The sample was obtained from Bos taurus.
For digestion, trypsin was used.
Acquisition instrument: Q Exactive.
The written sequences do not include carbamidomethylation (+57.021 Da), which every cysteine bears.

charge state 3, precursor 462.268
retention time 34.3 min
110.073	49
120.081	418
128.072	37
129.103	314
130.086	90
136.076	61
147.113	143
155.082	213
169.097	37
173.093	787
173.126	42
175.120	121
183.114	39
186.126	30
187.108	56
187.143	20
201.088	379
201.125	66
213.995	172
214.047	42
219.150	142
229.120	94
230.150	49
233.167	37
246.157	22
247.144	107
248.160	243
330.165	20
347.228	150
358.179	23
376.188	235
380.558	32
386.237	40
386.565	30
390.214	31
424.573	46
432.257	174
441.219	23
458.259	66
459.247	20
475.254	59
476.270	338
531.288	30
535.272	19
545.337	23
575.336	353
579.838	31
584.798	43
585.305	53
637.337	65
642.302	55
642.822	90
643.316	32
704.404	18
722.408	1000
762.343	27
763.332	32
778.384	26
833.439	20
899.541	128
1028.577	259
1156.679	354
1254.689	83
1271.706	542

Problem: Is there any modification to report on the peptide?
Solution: The answer is no.

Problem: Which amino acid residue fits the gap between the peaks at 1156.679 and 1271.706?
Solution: It works out to 115.027, which fits aspartate (D) (residue mass 115.027).

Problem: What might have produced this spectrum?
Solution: IDKELVNRIER, fairly confident

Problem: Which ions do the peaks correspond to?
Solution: 175.120 -> y1+, 899.541 -> y7+, 1028.577 -> y8+, 1156.679 -> y9+, 1271.706 -> y10+, 424.573 -> y10+++, 229.120 -> b2+, 1254.689 -> y10-NH3+, 476.270 -> b8-NH3++, 201.125 -> a2+